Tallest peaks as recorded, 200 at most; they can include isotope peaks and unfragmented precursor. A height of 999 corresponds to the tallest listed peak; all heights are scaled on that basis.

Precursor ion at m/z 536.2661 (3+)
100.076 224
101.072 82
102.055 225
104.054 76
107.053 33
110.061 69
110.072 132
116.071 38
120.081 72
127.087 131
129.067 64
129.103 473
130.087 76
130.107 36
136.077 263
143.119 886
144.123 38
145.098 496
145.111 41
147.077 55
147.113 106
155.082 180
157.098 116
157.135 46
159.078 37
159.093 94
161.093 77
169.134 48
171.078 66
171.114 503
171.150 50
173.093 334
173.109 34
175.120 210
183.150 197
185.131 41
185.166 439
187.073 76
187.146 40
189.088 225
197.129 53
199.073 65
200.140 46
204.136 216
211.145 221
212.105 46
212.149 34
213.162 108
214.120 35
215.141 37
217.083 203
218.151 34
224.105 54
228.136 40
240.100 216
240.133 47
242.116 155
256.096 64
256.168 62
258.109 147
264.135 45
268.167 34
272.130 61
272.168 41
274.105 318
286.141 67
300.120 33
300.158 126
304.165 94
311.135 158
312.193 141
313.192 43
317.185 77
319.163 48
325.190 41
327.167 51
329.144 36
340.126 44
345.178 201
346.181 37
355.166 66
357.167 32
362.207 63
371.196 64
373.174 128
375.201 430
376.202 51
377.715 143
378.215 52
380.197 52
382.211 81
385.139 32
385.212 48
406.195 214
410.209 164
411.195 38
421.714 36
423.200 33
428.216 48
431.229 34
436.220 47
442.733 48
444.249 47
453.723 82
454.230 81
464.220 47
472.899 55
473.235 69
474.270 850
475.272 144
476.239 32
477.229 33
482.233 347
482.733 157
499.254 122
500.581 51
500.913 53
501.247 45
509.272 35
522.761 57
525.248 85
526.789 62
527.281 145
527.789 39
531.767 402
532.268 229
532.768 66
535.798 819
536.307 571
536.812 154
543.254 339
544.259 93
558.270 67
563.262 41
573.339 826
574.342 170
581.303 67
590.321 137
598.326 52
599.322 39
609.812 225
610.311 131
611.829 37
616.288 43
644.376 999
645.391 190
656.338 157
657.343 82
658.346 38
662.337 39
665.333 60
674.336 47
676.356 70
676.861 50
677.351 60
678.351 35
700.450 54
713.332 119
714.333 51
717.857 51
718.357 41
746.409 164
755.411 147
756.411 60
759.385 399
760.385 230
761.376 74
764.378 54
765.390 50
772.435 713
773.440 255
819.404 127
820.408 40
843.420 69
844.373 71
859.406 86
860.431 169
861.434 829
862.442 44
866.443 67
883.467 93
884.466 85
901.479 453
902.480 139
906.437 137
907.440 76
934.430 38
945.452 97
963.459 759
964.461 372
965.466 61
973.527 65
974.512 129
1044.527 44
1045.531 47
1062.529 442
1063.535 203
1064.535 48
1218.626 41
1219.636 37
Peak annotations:
mz,ion
147.113,y(1) +K
204.136,y(2) +G
319.163,y(3) +N[Deamidated]
406.195,y(4) +S
543.254,y(5) +H
272.130,y(5)++
656.338,y(6) +I
819.404,y(7) +Y
410.209,y(7)++
906.437,y(8) +S
453.723,y(8)++
963.459,y(9) +G
482.233,y(9)++
1062.529,y(10) +V
531.767,y(10)++
581.303,y(11)++ +V
1218.626,y(12) +G
609.812,y(12)++
674.336,y(13)++ +E
717.857,y(14)++ +S
173.093,b(2) +AT
129.103,y(1)-H2O
130.087,y(1)-NH3
525.248,y(5)-H2O
945.452,y(9)-H2O
1044.527,y(10)-H2O
522.761,y(10)-H2O++
665.333,y(13)-H2O++
155.082,b(2)-H2O
242.116,b(3)-H2O
145.098,a(2)
256.096,internal SEG-H2O
256.168,internal GVV
274.105,internal SEG
286.141,internal EGV
313.192,internal GVVG
340.126,internal HSN[Deamidated]
373.174,internal SEGV
385.212,internal EGVV
501.247,internal SYIH
102.055,immonium E
110.072,immonium H
136.077,immonium Y
130.107,y(1)-H2O isotope
482.733,y(9)++ isotope
532.268,y(10)++ isotope
532.768,y(10)++ 2nd isotope
544.259,y(5) isotope
610.311,y(12)++ isotope
657.343,y(6) isotope
658.346,y(6) 2nd isotope
718.357,y(14)++ isotope
820.408,y(7) isotope
907.440,y(8) isotope
964.461,y(9) isotope
965.466,y(9) 2nd isotope
1045.531,y(10)-H2O isotope
1063.535,y(10) isotope
1064.535,y(10) 2nd isotope
1219.636,y(12) isotope
Best hit: ATSEGVVGSYIHSN[Deamidated]GK
Probability correct: 95%
Modifications: deamidation on N14 | Theoretical neutral mass: 1605.7635 Da | Bonds covered: 14 of 15 | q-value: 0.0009 | From protein: Elongation factor Ts (tsf, A0A4V0YQI2) | Observed mass: 1605.776 Da

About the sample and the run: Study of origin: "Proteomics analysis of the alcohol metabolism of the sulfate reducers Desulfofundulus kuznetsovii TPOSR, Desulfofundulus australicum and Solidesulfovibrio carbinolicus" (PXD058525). The sample: material: cells; genotype: wild type; treatment: electron donor: methanol; dose: 20 mM; medium: sulfate basal medium with cobalt and vitamin B12; time: mid-exponential phase. Digestion protease: trypsin. Note that the data were acquired on Orbitrap Exploris 480 with HCD fragmentation.